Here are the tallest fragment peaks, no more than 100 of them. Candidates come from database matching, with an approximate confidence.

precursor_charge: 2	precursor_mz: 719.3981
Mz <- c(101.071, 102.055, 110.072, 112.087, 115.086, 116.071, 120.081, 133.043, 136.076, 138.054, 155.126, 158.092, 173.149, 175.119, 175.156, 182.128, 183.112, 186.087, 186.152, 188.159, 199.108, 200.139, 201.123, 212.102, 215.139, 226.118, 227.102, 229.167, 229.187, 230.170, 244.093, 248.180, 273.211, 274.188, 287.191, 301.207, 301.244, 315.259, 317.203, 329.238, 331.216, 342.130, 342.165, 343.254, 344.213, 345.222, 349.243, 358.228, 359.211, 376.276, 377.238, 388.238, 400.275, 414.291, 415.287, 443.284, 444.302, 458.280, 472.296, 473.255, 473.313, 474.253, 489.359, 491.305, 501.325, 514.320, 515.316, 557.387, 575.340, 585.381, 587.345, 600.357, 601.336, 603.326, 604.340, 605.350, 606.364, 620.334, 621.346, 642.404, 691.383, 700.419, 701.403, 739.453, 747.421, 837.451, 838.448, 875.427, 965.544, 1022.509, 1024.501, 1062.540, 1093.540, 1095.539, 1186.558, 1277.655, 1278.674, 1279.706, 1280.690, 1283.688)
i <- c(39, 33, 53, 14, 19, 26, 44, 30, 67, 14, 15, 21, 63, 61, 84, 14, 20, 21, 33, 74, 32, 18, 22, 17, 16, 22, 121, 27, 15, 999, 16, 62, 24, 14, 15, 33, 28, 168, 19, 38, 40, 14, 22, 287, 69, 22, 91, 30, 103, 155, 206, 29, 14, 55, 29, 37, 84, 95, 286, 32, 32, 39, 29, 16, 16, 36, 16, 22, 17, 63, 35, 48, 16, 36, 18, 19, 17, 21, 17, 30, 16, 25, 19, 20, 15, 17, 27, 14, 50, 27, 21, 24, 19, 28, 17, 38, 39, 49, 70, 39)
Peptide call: [TMT6plex]-LAADFAEDK[TMT6plex]
ID confidence: 0.90
Calculated monoisotopic mass: 1436.7917 Da; Precursor mass error: -7.0 ppm; Explained intensity: 38%; Protein match: Albumin (ALB, P35747); Precursor neutral mass: 1436.782 Da; Order not shown by the fragments: A3-D4
What each peak is:
imm(E) 102.055
imm(F) 120.081
whole tag 230.170
a1+ 315.259
b1+ 343.254
y1+ 376.276
b2+ 414.291
y2+ 491.305
b4+ 600.357
y3-NH3+ 603.326
y3+ 620.334
y4+ 691.383
b5+ 747.421
y5+ 838.448
y7+ 1024.501
b8+ 1062.540
y8+ 1095.539

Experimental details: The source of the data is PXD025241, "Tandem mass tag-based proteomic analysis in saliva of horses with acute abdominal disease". Taxonomy: Equus caballus. Conditions of this sample: material: saliva; mixed conditions: acute abdominal disease and healthy horses with pooled internal standard. The proteins had been digested by trypsin. The mass spectrometer was Q Exactive Plus.